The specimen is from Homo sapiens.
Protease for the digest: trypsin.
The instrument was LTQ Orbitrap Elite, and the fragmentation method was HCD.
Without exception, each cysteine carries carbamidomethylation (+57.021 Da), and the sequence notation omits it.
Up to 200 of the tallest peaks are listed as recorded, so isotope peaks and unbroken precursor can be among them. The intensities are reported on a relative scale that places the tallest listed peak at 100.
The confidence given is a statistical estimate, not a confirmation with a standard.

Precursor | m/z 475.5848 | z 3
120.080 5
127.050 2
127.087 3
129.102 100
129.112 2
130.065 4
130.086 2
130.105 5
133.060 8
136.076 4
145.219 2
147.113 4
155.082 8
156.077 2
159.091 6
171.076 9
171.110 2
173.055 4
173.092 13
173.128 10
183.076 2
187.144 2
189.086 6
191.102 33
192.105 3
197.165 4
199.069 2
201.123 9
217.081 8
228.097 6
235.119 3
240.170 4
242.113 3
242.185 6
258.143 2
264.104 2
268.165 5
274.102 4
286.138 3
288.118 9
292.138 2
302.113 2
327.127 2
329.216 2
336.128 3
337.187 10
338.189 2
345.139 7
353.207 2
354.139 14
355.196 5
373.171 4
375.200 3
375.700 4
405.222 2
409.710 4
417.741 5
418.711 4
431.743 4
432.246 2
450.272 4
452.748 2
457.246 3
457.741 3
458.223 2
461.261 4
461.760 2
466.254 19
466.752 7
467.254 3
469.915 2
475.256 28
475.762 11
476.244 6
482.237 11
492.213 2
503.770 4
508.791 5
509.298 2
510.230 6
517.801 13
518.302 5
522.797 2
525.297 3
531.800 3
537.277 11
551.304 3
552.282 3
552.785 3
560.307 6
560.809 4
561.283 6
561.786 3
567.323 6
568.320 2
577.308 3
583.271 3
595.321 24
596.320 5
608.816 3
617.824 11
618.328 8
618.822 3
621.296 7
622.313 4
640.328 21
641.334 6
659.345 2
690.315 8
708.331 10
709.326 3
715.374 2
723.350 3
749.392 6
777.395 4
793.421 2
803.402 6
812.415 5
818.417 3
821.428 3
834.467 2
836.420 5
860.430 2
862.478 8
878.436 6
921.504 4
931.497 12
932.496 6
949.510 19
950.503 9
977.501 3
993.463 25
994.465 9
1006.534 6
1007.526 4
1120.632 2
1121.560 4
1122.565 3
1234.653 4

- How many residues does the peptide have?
  14 residues long.

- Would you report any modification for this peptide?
  No, nothing to report.

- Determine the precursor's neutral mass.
  Neutral mass: 1423.733 Da; formula: (m/z − 1.00728) × 3.

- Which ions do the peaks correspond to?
  191.102 y2, 595.321 b5, 949.510 b9, 466.254 b9-H2O 2+, 354.139 int(SEH), 173.092 y2-H2O, 931.497 b9-H2O, 617.824 b12 2+, 482.237 int(KSEH), 288.118 y3-H2O, 862.478 b8, 618.328 b12 2+ isotope, 466.752 b9-H2O 2+ isotope, 345.139 y4-H2O, 242.185 b2, 749.392 b7, 567.323 a5, 560.307 b11 2+, 932.496 b9-H2O isotope, 596.320 b5 isotope, 355.196 int(PGLS), 268.165 int(PGL), 812.415 y9-H2O, 560.809 b11 2+ isotope, 373.171 int(SIGD), 1234.653 b12, 431.743 b8 2+, 274.102 int(GDT), 375.200 b7 2+, 286.138 int(IGD), 608.816 b12-H2O 2+, 583.271 y12-H2O 2+, 467.254 b9-H2O 2+ 2nd isotope, 336.128 int(SEH-H2O), 577.308 b5-H2O, 531.800 b10 2+, 551.304 b11-H2O 2+, 192.105 y2 isotope, 458.223 y5-H2O, 522.797 b10-H2O 2+, 258.143 int(GLS), 432.246 b8 2+ isotope, 292.138 int(HPG), 659.345 b13-H2O 2+, 405.222 int(HPGL), 329.216 b3

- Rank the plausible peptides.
  1. IKSEHPGLSIGDTA - 99%

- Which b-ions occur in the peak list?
  b2, b3, b5, b7, b8, b9, b10, b11 and b12.

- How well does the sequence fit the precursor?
  The computed m/z is 475.5842; the error is therefore +1.3 ppm.

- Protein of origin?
  High mobility group protein B2 (HMGB2, P26583), residues 113 to 126.